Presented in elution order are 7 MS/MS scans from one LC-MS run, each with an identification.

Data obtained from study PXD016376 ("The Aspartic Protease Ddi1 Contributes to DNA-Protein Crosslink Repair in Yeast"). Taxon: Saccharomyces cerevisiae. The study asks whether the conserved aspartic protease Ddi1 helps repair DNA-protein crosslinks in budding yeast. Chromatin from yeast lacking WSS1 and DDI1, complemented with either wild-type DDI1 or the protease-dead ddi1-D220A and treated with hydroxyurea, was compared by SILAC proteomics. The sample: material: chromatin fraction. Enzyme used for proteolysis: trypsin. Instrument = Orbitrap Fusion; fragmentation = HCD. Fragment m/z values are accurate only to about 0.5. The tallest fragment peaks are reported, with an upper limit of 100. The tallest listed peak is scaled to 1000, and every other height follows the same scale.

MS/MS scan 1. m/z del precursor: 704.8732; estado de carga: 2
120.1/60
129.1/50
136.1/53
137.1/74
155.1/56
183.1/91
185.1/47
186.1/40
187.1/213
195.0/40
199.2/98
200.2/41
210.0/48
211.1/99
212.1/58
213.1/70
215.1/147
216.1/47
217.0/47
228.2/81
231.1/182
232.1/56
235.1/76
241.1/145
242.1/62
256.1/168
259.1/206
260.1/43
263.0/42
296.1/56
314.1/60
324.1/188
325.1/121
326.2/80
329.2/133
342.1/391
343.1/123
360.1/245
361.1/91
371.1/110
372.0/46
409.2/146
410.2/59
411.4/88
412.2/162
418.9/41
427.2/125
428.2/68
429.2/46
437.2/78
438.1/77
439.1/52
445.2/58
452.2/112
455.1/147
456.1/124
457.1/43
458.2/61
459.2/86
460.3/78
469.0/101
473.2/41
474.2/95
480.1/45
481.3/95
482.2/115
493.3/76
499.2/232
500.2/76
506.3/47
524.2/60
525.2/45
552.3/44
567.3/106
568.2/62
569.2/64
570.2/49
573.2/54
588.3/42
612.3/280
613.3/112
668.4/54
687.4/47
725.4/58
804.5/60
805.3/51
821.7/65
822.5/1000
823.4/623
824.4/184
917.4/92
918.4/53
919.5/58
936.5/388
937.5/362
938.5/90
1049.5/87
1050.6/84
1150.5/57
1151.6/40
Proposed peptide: EETLNPIIQDTK(+8) (confidence 99%)
Mods: a heavy SILAC label on K12
Elemental formula: C54[13C]6H101N13[15N]2O23
Intensity explained: 49%
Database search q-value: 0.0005
Residues whose order the peaks leave open: none
Identified fragments: 137.1 -> y1-H2O+ | 155.1 -> y1+ | 231.1 -> a2+ | 241.1 -> b2-H2O+ | 256.1 -> y2+ | 259.1 -> b2+ | 342.1 -> b3-H2O+ | 360.1 -> b3+ | 371.1 -> y3+ | 412.2 -> y7++ | 445.2 -> a4+ | 455.1 -> b4-H2O+ | 469.0 -> y8++ | 473.2 -> b4+ | 481.3 -> y4-H2O+ | 482.2 -> y4-NH3+ | 499.2 -> y4+ | 500.2 -> y4+ iso1 | 569.2 -> b5-H2O+ | 612.3 -> y5+ | 613.3 -> y5+ iso1 | 725.4 -> y6+ | 804.5 -> y7-H2O+ | 822.5 -> y7+ | 823.4 -> y7+ iso1 | 919.5 -> y8-NH3+ | 936.5 -> y8+ | 1049.5 -> y9+ | 1150.5 -> y10+ | 1151.6 -> y10+ iso1

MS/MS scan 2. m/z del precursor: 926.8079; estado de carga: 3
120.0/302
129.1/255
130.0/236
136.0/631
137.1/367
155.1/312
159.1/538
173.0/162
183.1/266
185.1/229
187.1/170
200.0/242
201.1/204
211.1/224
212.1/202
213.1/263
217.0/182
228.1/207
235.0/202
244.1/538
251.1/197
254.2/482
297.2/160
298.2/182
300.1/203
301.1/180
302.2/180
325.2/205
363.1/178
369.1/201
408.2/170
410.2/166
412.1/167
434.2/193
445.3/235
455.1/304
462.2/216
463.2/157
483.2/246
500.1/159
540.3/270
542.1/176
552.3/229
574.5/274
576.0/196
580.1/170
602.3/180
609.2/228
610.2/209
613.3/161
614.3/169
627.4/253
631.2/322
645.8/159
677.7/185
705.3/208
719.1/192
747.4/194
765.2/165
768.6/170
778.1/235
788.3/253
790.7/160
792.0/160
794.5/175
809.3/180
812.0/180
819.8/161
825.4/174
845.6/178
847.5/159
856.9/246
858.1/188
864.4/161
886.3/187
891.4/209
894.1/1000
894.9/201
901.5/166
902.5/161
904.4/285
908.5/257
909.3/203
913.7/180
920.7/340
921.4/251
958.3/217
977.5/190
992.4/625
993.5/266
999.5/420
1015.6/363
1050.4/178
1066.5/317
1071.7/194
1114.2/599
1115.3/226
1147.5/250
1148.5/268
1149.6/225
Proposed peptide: R(+10)FEGTIYDYR(+10)DYILQSADAAGVVK(+8) (confidence 99%)
Mods: a heavy SILAC label on R1, a heavy SILAC label on R10 and a heavy SILAC label on K24
Elemental formula: C106[13C]18H188N22[15N]10O39
Intensity explained: 26%
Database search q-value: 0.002
Residues whose order the peaks leave open: R1-G4, T5-D8, Y9-I13, S16-D18, G21-V22
Identified fragments: 120.0 -> imm F | 136.0 -> imm Y | 155.1 -> y1+ | 254.2 -> y2+ | 410.2 -> y4+ | 483.2 -> b4-NH3+ | 500.1 -> b4+ | 552.3 -> y6+ | 825.4 -> y9+ | 856.9 -> b13++ | 894.1 -> y16++ | 913.7 -> b14++ | 920.7 -> p-H2O+++ | 977.5 -> b15++ | 992.4 -> b8+ | 993.5 -> b8+ iso1 | 1066.5 -> y11+ | 1114.2 -> b18++

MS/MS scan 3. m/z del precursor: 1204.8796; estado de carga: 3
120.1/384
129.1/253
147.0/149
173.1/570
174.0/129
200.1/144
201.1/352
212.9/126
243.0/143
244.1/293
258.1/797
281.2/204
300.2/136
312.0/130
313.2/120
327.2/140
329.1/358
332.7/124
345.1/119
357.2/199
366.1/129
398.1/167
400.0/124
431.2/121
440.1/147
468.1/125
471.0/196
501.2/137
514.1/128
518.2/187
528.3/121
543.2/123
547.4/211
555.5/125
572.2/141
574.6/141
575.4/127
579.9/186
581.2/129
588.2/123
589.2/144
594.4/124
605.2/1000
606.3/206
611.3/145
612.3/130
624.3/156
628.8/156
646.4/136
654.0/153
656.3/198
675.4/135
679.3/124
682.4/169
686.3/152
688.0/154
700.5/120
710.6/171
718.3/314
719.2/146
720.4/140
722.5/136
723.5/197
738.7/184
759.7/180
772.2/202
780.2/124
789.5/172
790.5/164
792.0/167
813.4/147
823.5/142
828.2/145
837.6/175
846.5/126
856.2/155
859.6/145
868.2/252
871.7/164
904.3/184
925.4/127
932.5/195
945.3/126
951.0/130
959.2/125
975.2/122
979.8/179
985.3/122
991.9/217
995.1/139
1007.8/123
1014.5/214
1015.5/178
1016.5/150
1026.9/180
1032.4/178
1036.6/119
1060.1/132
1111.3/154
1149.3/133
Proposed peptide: SLGVSPDSLEHTFSGFSQGSSIEDDQDAISNQEK picked at isotope +1 (confidence 98%)
Mods: none
Elemental formula: C151H231N41O62
Intensity explained: 34%
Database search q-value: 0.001
Residues whose order the peaks leave open: S1-L2, S5-D7, S8-E10, H11-S17, Q18-I22, E23-D25, N31-E33
Identified fragments: 120.1 -> imm F | 129.1 -> y1-H2O+ | 147.0 -> y1+ | 173.1 -> a2+ | 201.1 -> b2+ | 258.1 -> b3+ | 329.1 -> b7++ or a4+ | 357.2 -> b4+ | 518.2 -> y4+ | 588.2 -> y5-NH3+ | 605.2 -> y5+ | 606.3 -> y5+ iso1 | 656.3 -> b7+ | 718.3 -> y6+ | 719.2 -> y6+ iso1 | 789.5 -> y7+ | 904.3 -> y8+ | 932.5 -> y17++ | 985.3 -> b10+ | 1032.4 -> y9+ | 1111.3 -> b22++

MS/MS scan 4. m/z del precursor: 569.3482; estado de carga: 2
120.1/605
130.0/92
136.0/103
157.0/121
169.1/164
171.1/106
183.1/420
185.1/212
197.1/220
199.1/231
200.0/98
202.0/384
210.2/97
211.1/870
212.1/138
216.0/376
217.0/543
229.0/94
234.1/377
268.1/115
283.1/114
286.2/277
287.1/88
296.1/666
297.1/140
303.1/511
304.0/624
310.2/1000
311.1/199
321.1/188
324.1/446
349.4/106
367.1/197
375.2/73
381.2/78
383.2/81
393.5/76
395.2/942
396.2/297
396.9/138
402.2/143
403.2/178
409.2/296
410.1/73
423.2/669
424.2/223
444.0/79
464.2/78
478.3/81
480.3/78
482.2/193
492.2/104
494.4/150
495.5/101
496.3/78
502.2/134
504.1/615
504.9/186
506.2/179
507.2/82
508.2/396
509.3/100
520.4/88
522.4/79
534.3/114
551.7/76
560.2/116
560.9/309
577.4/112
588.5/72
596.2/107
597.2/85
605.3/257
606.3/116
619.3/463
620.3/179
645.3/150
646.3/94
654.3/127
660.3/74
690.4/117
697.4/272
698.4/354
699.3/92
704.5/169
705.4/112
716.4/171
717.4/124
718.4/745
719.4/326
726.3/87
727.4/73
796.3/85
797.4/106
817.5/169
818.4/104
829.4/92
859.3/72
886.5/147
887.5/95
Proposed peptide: IPIVPVVVSNT (confidence 99%)
Mods: none
Elemental formula: C53H92N12O15
Intensity explained: 37%
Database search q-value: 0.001
Residues whose order the peaks leave open: I1-P2, P5-V6
Identified fragments: 120.1 -> y1+ | 183.1 -> a2+ | 211.1 -> b2+ | 234.1 -> y2+ | 296.1 -> a3+ | 321.1 -> y3+ | 324.1 -> b3+ | 395.2 -> a4+ | 402.2 -> y4-H2O+ | 423.2 -> b4+ | 424.2 -> b4+ iso1 | 502.2 -> y5-NH3+ or b5-H2O+ | 560.2 -> p-H2O++ | 619.3 -> b6+ | 620.3 -> b6+ iso1 | 718.4 -> b7+ | 719.4 -> b7+ iso1 | 797.4 -> y8-NH3+ | 817.5 -> b8+ | 818.4 -> b8+ iso1 | 886.5 -> b9-H2O+ | 887.5 -> b9-H2O+ iso1

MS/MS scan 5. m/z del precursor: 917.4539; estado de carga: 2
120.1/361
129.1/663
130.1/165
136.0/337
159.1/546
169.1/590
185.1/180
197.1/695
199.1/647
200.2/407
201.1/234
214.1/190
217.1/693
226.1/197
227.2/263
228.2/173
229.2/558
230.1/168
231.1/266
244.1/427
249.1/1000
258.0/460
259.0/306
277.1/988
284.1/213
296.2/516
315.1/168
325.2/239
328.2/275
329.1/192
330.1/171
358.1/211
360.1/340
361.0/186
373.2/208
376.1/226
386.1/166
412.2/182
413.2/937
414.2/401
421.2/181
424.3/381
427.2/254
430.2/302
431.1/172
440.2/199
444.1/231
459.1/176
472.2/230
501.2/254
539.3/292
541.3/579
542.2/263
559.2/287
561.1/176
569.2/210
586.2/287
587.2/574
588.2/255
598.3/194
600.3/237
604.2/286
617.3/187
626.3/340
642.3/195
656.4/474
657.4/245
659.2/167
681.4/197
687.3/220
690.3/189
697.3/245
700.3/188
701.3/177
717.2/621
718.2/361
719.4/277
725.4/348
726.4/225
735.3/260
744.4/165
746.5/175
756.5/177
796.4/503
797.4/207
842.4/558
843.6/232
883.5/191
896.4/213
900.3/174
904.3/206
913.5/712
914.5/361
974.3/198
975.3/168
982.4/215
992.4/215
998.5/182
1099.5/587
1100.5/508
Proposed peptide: EFVNNMWAWDKPVVV (confidence 99%)
Mods: none
Elemental formula: C87H124N20O22S
Intensity explained: 43%
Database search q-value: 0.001
Residues whose order the peaks leave open: E1-F2, P12-V13
Identified fragments: 120.1 -> imm F | 159.1 -> imm W | 199.1 -> y2-H2O+ | 217.1 -> y2+ | 249.1 -> a2+ | 277.1 -> b2+ | 358.1 -> b3-H2O+ | 376.1 -> b3+ | 413.2 -> y4+ | 472.2 -> b4-H2O+ | 541.3 -> y5+ | 542.2 -> y5+ iso1 | 586.2 -> b5-H2O+ | 587.2 -> b5-NH3+ | 588.2 -> b5-NH3+ iso1 | 604.2 -> b5+ | 656.4 -> y6+ | 657.4 -> y6+ iso1 | 717.2 -> b6-H2O+ | 718.2 -> b6-H2O+ iso1 | 735.3 -> b6+ | 842.4 -> y7+ | 843.6 -> y7+ iso1 | 896.4 -> y8-NH3+ | 904.3 -> b7-NH3+ | 913.5 -> y8+ | 914.5 -> y8+ iso1 | 974.3 -> b8-H2O+ | 992.4 -> b8+ | 1099.5 -> y9+ | 1100.5 -> y9+ iso1

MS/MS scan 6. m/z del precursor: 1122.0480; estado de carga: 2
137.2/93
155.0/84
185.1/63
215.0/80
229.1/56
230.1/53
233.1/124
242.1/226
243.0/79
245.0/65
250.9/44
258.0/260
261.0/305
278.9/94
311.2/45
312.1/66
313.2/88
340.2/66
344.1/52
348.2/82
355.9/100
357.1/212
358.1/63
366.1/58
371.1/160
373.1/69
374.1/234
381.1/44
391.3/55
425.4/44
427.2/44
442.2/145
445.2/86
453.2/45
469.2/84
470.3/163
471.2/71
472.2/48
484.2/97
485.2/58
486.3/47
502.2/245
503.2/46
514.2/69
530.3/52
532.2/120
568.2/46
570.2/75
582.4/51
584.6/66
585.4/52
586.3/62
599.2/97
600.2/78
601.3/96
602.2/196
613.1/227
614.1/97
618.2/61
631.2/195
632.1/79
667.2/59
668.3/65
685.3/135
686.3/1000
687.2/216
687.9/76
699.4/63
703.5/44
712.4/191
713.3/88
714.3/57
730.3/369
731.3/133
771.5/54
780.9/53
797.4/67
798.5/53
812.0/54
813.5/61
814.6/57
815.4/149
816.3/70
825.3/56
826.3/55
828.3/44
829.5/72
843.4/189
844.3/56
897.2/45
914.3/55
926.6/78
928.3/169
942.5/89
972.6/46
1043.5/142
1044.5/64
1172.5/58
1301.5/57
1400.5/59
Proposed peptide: EMIQEVIVEEDLEPFEASK(+8) (confidence 99%)
Mods: a heavy SILAC label on K19
Elemental formula: C92[13C]6H155N19[15N]2O36S
Intensity explained: 49%
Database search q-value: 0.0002
Residues whose order the peaks leave open: E1-M2, L12-E13, P14-F15
Identified fragments: 155.0 -> y1+ | 233.1 -> a2+ | 242.1 -> y2+ | 261.0 -> b2+ | 313.2 -> y3+ | 374.1 -> b3+ | 442.2 -> y4+ | 484.2 -> b4-H2O+ | 502.2 -> b4+ | 503.2 -> b4+ iso1 | 613.1 -> b5-H2O+ | 614.1 -> b5-H2O+ iso1 | 631.2 -> b5+ | 632.1 -> b5+ iso1 | 668.3 -> y6-H2O+ | 686.3 -> y6+ | 687.2 -> y6+ iso1 | 712.4 -> b6-H2O+ | 730.3 -> b6+ | 731.3 -> b6+ iso1 | 797.4 -> y7-H2O+ | 815.4 -> y7+ or a7+ | 843.4 -> b7+ | 844.3 -> b7+ iso1 | 928.3 -> y8+ | 942.5 -> b8+ | 1043.5 -> y9+ | 1044.5 -> y9+ iso1 | 1301.5 -> y11+

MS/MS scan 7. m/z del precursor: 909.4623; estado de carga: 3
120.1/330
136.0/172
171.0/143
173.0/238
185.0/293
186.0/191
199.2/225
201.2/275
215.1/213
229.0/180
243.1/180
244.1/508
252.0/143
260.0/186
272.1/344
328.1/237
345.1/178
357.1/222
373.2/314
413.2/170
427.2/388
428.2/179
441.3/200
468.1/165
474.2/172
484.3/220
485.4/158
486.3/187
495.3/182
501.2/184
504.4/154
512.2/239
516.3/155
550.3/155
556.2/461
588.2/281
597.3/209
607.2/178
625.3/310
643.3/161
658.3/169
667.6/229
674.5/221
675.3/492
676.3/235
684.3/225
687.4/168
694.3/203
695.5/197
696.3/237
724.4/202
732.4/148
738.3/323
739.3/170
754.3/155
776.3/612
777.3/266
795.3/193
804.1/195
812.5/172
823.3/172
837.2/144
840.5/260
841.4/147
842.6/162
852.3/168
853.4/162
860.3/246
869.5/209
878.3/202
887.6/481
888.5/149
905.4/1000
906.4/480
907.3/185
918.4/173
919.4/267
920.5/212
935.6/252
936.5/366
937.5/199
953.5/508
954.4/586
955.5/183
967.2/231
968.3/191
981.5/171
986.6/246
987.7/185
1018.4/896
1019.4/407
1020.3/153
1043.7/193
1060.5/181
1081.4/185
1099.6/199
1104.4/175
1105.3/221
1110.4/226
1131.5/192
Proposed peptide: VGGNALSQLLPSLEESLIETSNSDSR(+10) (confidence 98%)
Mods: a heavy SILAC label on R26
Elemental formula: C107[13C]6H190N28[15N]4O45
Intensity explained: 33%
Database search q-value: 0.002
Residues whose order the peaks leave open: V1-N4, A5-L6, S7-L9, P11-S12, L13-E14, E15-S16, S23-D24
Identified fragments: 185.0 -> y1+ | 272.1 -> y2+ | 328.1 -> b4+ | 474.2 -> y4+ | 512.2 -> b6+ | 588.2 -> y5+ | 674.5 -> y12++ | 675.3 -> y6+ | 676.3 -> y6+ iso1 | 776.3 -> y7+ | 777.3 -> y7+ iso1 | 795.3 -> y14++ | 823.3 -> b9-NH3+ | 840.5 -> b9+ | 841.4 -> b9+ iso1 | 887.6 -> y16++ | 905.4 -> y8+ | 906.4 -> y8+ iso1 | 953.5 -> b10+ | 1018.4 -> y9+ | 1019.4 -> y9+ iso1 | 1131.5 -> y10+